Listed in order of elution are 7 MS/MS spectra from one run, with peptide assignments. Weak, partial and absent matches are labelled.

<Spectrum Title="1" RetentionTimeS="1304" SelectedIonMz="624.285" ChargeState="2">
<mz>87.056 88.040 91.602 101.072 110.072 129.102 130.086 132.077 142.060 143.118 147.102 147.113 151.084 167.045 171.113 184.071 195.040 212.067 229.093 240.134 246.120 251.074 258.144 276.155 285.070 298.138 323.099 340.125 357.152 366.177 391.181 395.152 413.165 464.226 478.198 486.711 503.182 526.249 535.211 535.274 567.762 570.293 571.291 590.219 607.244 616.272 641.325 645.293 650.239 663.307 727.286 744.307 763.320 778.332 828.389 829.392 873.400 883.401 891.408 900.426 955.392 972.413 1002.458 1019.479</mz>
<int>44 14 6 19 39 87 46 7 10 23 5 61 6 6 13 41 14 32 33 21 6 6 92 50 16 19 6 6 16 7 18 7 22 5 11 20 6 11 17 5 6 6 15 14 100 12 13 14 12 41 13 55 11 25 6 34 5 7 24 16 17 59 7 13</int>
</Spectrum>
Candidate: NNQIDHIDEK plus a sodium ion in place of a proton (+21.982 Da), site not determined (high)
Organism: Homo sapiens
Explained peaks: 147.113 = y1, 276.155 = y2, 413.165 = y3, 526.249 = y4, 663.307 = y5, 778.332 = y6, 1019.479 = y8, 229.093 = b2, 357.152 = b3, 972.413 = b8, 486.711 = b8++, 129.102 = y1-H2O, 130.086 = y1-NH3, 258.144 = y2-H2O, 395.152 = y3-H2O, 645.293 = y5-H2O, 873.400 = y7-H2O, 1002.458 = y8-NH3, 212.067 = b2-NH3, 340.125 = b3-NH3, 955.392 = b8-NH3, 478.198 = b8-NH3++, 87.056 = a1, 366.177 = int(IDH), 503.182 = int(DHID[+21.9819]), 88.040 = D immonium, 101.072 = Q immonium, 110.072 = H immonium

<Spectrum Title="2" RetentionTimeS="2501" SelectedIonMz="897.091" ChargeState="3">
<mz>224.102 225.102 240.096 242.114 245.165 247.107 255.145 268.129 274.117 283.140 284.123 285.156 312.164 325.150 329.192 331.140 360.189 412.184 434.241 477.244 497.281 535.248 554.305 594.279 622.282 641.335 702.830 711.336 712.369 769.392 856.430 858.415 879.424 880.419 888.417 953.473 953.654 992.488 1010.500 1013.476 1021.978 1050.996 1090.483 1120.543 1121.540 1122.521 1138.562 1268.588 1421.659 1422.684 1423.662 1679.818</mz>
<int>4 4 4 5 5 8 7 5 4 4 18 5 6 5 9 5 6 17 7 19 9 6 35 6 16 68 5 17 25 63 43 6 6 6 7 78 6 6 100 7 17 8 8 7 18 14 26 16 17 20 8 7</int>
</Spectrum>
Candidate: GFSGLQGPP[+15.9949]GPP[+15.9949]GSPGEQGPSGASGPAGPR (very low)
Explained peaks: 329.192 = y3, 497.281 = y5, 554.305 = y6, 641.335 = y7, 712.369 = y8, 769.392 = y9, 856.430 = y10, 953.473 = y11, 477.244 = y11++, 1010.500 = y12, 1138.562 = y13, 1421.659 = y16, 711.336 = y16++, 888.417 = y20++, 1021.978 = y23++, 1268.588 = b14, 1422.684 = b16, 255.145 = y2-NH3, 312.164 = y3-NH3, 992.488 = y12-H2O, 1120.543 = y13-H2O, 1121.540 = y13-NH3, 702.830 = y16-NH3++, 879.424 = y20-H2O++, 1013.476 = y23-NH3++, 274.117 = b3-H2O, 331.140 = b4-H2O, 224.102 = int(GSP-H2O), 242.114 = int(GSP), 268.129 = int(GPP[+15.9949]), 283.140 = int(QGP), 284.123 = int(PGE), 325.150 = int(GPP[+15.9949]G), 412.184 = int(PGEQ), 535.248 = int(PP[+15.9949]GPP[+15.9949]G)

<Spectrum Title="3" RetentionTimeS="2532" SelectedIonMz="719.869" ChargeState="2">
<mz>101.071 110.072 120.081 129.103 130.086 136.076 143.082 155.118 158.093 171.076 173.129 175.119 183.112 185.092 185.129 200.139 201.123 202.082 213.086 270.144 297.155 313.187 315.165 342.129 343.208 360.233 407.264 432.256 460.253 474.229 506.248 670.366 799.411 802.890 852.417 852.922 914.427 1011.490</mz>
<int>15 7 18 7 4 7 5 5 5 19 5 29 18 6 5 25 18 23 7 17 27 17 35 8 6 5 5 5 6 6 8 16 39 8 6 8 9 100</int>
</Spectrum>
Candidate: ISNIPDEYFK[+57.0215]R (high)
PTMs: carbamidomethylation on K10 | Theoretical neutral mass: 1437.7252 Da | Bonds covered: 8 of 10 | Organism: Homo sapiens | Order not fixed by the main ion series: I1-S2, Y8-F9
Explained peaks: 175.119 = y1, 360.233 = y2, 670.366 = y4, 799.411 = y5, 914.427 = y6, 1011.490 = y7, 506.248 = y7++, 201.123 = b2, 315.165 = b3, 158.093 = y1-NH3, 343.208 = y2-NH3, 183.112 = b2-H2O, 297.155 = b3-H2O, 173.129 = a2, 185.092 = int(PD-CO), 202.082 = int(SN), 213.086 = int(PD), 342.129 = int(PDE), 120.081 = F immonium, 136.076 = Y immonium

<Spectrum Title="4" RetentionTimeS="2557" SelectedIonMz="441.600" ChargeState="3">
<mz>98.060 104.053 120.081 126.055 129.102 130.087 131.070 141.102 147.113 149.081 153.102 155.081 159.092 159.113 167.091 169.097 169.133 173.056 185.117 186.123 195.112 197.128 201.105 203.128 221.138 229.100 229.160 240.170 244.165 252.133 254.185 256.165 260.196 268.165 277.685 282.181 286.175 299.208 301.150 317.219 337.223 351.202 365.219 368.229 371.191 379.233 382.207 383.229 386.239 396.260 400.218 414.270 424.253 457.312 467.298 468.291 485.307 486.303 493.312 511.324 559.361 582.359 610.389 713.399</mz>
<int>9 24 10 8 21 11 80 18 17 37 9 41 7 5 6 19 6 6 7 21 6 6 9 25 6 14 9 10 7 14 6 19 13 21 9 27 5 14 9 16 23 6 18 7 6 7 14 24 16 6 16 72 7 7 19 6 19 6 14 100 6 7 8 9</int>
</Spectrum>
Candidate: LK[+57.0215]SVPMVPPGIK (moderate) / [+57.0215]-LKSVPMVPPGIK (very low)
Explained peaks under the best match: 147.113 = y1, 260.196 = y2, 317.219 = y3, 159.113 = y3++, 414.270 = y4, 511.324 = y5, 256.165 = y5++, 610.389 = y6, 299.208 = b2, 386.239 = b3, 485.307 = b4, 582.359 = b5, 713.399 = b6, 129.102 = y1-H2O, 130.087 = y1-NH3, 396.260 = y4-H2O, 282.181 = b2-NH3, 141.102 = b2-H2O++, 368.229 = b3-H2O, 467.298 = b4-H2O, 457.312 = a4, 155.081 = int(PG), 169.133 = int(VP-CO), 195.112 = int(PP), 197.128 = int(VP), 201.105 = int(PM-CO), 229.100 = int(PM), 252.133 = int(PPG), 268.165 = int(PGI), 351.202 = int(VPPG), 365.219 = int(PPGI), 104.053 = M immonium

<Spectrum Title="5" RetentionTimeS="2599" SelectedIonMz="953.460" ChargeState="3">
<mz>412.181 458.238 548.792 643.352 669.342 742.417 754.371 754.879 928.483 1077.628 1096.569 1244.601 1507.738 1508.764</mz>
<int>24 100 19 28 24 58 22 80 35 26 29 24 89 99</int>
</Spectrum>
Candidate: GEQGPP[+15.9949]GPP[+15.9949]GFQGLP[+15.9949]GPSGPAGEVGKPGER (very low)
Explained peaks: 458.238 = y4, 643.352 = y6, 742.417 = y7, 928.483 = y9, 1096.569 = y11, 548.792 = y11++, 669.342 = y14++, 1507.738 = y16, 754.371 = y16++, 412.181 = int(EQGP)

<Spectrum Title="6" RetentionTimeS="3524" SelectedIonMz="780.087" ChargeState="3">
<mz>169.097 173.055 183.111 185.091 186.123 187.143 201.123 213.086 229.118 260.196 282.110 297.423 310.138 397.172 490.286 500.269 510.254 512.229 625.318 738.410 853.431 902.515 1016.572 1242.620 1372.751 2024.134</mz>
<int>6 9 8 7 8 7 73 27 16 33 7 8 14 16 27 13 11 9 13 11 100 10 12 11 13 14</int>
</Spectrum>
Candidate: DLPPDTTLLDLQNNK[+57.0215]ITEIK (very low)
Explained peaks: 260.196 = y2, 490.286 = y4, 1016.572 = y8, 1372.751 = y11, 229.118 = b2, 853.431 = b8, 500.269 = y8-NH3++, 201.123 = a2, 185.091 = int(PD-CO), 213.086 = int(PD), 310.138 = int(PPD), 625.318 = int(PPDTTL)

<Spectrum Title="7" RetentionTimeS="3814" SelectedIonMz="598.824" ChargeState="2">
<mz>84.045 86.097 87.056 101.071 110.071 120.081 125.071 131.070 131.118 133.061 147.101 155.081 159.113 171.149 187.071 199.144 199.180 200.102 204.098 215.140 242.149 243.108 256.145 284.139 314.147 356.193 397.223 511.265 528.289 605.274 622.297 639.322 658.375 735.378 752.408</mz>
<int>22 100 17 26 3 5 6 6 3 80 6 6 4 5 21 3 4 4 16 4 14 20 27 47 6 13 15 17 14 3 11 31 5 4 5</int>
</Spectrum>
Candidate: PWINQILQAN (very high)
PTMs: none | Theoretical neutral mass: 1195.6350 Da | Bonds covered: 7 of 9 | Organism: Homo sapiens | Order not fixed by the main ion series: P1-W2, L7-Q8
Explained peaks: 133.061 = y1, 204.098 = y2, 284.139 = b2, 397.223 = b3, 511.265 = b4, 639.322 = b5, 752.408 = b6, 187.071 = y2-NH3, 314.147 = y3-H2O, 622.297 = b5-NH3, 735.378 = b6-NH3, 256.145 = a2, 200.102 = int(QA), 242.149 = int(QI), 243.108 = int(NQ), 356.193 = int(INQ), 84.045 = Q-NH3 immonium, 86.097 = L/I immonium, 87.056 = N immonium, 101.071 = Q immonium

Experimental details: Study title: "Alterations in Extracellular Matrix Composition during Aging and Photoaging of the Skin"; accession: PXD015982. The sample derives from Homo sapiens. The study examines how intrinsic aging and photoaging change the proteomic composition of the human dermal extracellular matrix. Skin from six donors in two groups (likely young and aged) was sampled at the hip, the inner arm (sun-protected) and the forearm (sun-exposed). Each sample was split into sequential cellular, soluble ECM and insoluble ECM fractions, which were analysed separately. Sample conditions: material: skin, forearm (sun-exposed); extract: cellular fraction (NaCl/CHAPS). Proteins were cut into peptides with trypsin. For these measurements the instrument was LTQ Orbitrap Velos.